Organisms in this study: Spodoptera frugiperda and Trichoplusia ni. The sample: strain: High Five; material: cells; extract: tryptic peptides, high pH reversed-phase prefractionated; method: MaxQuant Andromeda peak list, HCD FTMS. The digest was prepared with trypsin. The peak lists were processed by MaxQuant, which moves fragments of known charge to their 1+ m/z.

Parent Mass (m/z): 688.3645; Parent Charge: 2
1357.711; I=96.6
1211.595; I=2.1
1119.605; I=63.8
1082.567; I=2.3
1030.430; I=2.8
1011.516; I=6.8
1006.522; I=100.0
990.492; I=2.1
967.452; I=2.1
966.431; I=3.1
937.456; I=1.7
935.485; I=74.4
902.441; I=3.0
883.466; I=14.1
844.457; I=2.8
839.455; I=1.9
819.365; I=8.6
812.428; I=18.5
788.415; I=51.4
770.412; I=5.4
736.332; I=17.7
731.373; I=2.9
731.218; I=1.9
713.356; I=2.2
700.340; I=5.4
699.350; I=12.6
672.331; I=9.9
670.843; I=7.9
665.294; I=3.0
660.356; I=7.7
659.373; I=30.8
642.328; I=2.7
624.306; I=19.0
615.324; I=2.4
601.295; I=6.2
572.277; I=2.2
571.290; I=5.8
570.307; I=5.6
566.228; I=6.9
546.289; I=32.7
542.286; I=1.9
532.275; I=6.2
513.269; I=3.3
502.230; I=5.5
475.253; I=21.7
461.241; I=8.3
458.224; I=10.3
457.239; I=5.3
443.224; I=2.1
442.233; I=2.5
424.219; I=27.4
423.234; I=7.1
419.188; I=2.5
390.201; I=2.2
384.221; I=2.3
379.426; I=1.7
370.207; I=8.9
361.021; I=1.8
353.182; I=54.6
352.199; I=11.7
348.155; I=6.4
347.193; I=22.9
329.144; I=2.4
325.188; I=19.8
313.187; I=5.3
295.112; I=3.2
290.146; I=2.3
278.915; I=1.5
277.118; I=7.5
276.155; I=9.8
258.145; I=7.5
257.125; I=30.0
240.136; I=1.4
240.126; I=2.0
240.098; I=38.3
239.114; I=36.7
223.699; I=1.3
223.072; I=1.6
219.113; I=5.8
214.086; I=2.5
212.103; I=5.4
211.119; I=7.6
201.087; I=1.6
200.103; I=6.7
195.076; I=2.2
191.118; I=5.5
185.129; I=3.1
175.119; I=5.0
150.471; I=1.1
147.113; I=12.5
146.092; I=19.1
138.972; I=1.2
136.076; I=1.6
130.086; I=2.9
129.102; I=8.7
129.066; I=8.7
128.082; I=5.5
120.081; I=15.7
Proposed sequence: QQIAFEIAQAEK, probability 0.50; else QQIAFELAQAEK, probability 0.50
Observed mass: 1374.714 Da
Fragment annotation, assuming the first: 120.08: Imm-F, 129.10: y1-H2O, 130.09: y1-NH3, 147.11: y1, 185.13: internal-IA, 191.12: internal-AF-CO, 200.10: internal-AQ, 201.09: internal-AE, 219.11: internal-AF, 239.11: b2-H2O, 240.10: b2-NH3, 257.13: b2, 258.15: y2-H2O, 276.16: y2, 277.12: internal-FE, 313.19: internal-QIA, 329.14: internal-QAE, 347.19: y3, 348.16: internal-AFE, 352.20: b3-H2O, 353.18: b3-NH3, 370.21: b3, 384.22: internal-IAQA, 390.20: internal-FEI, 423.23: b4-H2O, 424.22: b4-NH3, 442.23: internal-EIAQ, 457.24: y4-H2O, 458.22: y4-NH3, 461.24: internal-IAFE, 475.25: y4, 546.29: y5, 570.31: b5-H2O, 571.29: b5-NH3, 659.37: y6, 699.35: b6-H2O, 770.41: y7-H2O, 788.42: y7, 812.43: b7-H2O, 883.47: b8-H2O, 935.49: y8, 1006.52: y9, 1082.57: b10-H2O, 1119.61: y10